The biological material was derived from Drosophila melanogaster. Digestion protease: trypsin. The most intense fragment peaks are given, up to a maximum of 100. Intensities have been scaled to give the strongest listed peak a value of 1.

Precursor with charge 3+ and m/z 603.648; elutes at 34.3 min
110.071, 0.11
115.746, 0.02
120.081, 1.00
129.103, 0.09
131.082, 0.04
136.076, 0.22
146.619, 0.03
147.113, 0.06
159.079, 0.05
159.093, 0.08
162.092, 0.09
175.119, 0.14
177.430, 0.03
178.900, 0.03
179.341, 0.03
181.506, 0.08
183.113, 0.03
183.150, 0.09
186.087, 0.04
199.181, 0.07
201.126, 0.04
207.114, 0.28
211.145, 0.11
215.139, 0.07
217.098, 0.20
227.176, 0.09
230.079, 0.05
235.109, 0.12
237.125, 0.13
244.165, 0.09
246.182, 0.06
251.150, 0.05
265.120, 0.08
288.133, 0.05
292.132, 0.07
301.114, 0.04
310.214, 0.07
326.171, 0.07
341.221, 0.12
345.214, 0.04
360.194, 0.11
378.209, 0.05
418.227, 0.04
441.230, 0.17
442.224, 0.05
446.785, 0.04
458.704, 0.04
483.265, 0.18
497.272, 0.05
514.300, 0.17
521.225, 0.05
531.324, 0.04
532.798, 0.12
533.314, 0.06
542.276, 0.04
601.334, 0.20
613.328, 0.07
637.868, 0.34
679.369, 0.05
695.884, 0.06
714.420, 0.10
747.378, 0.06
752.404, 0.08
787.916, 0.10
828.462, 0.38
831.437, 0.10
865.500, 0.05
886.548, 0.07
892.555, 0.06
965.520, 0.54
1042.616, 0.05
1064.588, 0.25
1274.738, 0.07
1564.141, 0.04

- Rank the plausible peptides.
  FSANDPIVHNLSPLER
Estimated confidence: very high, 99%

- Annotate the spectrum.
  175.119: y1
514.300: y4
601.334: y5
714.420: y6
828.462: y7
965.520: y8
483.265: y8++
1064.588: y9
532.798: y9++
1274.738: y11
637.868: y11++
752.404: y13++
787.916: y14++
831.437: y15++
235.109: b2
497.272: y4-NH3
217.098: b2-H2O
288.133: b3-H2O
207.114: a2
131.082: int. SA-CO
159.079: int. SA
183.113: int. LS-H2O
183.150: int. PI-CO
186.087: int. AN
201.126: int. LS
211.145: int. PI
230.079: int. ND
301.114: int. AND
310.214: int. PIV
326.171: int. DPI
110.071: imm. H
120.081: imm. F